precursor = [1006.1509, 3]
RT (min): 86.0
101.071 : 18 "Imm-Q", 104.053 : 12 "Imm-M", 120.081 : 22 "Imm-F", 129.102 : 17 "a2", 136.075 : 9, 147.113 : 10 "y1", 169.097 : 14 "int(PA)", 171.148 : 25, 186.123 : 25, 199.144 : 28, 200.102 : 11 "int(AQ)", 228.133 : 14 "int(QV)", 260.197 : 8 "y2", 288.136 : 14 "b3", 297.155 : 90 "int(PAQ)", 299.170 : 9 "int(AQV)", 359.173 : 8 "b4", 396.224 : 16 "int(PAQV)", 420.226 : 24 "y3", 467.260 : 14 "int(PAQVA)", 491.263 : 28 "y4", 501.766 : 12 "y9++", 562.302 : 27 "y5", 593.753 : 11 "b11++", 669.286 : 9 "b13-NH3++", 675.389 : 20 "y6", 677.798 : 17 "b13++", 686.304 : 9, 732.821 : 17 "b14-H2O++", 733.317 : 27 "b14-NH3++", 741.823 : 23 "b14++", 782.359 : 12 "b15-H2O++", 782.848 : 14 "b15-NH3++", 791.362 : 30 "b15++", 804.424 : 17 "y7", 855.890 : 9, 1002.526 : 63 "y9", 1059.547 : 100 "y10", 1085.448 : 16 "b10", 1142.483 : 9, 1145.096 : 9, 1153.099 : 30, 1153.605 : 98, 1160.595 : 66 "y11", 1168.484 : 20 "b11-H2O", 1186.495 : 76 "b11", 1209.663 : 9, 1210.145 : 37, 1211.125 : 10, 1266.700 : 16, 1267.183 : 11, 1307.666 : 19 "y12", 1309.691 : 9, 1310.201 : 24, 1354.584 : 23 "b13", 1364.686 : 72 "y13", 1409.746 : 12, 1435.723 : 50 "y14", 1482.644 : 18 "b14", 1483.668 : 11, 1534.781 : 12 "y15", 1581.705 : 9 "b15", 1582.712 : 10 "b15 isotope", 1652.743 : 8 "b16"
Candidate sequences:
1) GVMADLSHC[+57.0215]NTPAQVAGFTGPTELAAC[+57.0215]LK, probability 0.99
Theoretical neutral mass: 3015.4252 Da
Precursor mass error: +1.9 ppm
Share of listed intensity explained: 74%
Bonds covered: 19 of 28
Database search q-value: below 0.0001
Measured neutral mass: 3015.431 Da

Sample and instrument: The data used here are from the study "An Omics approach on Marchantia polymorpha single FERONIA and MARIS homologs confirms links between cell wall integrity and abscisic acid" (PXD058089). Species: Marchantia polymorpha. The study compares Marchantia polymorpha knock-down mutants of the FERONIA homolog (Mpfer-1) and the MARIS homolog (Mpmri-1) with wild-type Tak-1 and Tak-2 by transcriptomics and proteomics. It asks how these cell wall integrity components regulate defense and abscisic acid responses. Enzymatic digestion was performed using trypsin. Setup: Q Exactive Plus, HCD.